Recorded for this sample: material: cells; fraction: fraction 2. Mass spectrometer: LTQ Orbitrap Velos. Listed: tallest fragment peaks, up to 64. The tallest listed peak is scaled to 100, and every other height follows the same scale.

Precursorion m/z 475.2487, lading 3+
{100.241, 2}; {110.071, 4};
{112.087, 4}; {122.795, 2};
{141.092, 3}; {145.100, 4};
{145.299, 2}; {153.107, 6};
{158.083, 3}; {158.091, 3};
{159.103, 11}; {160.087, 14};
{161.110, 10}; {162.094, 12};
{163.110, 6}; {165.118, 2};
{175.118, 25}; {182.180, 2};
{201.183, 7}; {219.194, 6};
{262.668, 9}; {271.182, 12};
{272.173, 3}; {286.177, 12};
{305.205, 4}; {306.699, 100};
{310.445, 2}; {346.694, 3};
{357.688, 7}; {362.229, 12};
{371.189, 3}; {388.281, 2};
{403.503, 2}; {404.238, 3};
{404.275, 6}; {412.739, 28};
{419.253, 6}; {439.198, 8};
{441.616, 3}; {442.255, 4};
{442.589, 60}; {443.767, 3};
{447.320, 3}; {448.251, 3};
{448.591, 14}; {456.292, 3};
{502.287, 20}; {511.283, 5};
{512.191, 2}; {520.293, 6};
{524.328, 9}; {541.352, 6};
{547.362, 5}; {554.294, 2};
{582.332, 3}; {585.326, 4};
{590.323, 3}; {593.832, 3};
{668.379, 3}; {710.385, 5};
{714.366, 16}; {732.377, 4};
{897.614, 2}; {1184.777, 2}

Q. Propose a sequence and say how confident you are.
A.
- [+304.2054]-GGT[+79.9663]PDAPLRR - very strong

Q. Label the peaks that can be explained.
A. imm. R-NH3 = 112.087, y1-NH3 = 158.091, y1 = 175.118, y4-NH3^2 = 262.668, y4^2 = 271.182, y5^2 = 306.699, b1 = 362.229, y7^2 = 412.739, b2 = 419.253, prec-H3PO4^3 = 442.589, b3-H3PO4 = 502.287, y4-NH3 = 524.328, y4 = 541.352, y6-NH3 = 710.385, b5-H3PO4 = 714.366

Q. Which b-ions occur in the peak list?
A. b1 and b2.